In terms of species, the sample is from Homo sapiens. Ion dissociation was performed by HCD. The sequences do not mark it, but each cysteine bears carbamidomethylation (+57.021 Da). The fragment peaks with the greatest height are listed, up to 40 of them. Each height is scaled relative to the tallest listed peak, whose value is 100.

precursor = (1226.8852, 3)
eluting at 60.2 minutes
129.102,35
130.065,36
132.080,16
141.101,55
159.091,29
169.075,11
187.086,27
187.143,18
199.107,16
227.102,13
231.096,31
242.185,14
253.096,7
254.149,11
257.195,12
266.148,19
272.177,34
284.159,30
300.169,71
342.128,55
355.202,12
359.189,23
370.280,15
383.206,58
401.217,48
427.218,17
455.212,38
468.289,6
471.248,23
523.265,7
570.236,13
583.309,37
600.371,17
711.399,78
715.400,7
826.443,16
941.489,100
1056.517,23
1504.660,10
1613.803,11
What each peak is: 231.096 y2 | 359.189 y3 | 600.371 y5 | 715.400 y6 | 941.489 y8 | 471.248 y8(2+) | 1056.517 y9 | 1613.803 y14 | 300.169 b2 | 401.217 b3 | 383.206 b3-H2O | 272.177 a2 | 199.107 int. PE-CO | 227.102 int. PE | 242.185 int. LK | 257.195 int. KK | 342.128 int. DPE | 370.280 int. LKK | 455.212 int. LDPE | 583.309 int. PEDLK | 711.399 int. PEDLKK | 159.091 imm W
Peptide: LWTLSANDMEDDSMDLIDSDELLDPEDLKKPD
Confidence: high, 90%
Next best: nothing close
PTMs: none; Chemical formula: C156H244N36O62S2; Theoretical neutral mass: 3677.6488 Da; Mass error: -4.1 ppm; Protein: Anamorsin (CIAPIN1, Q6FI81); Protein positions: 197-228; Stretches of unproven order: L1-W2, L4-D18, S19-L23, P25-E26, L28-K29, P31-D32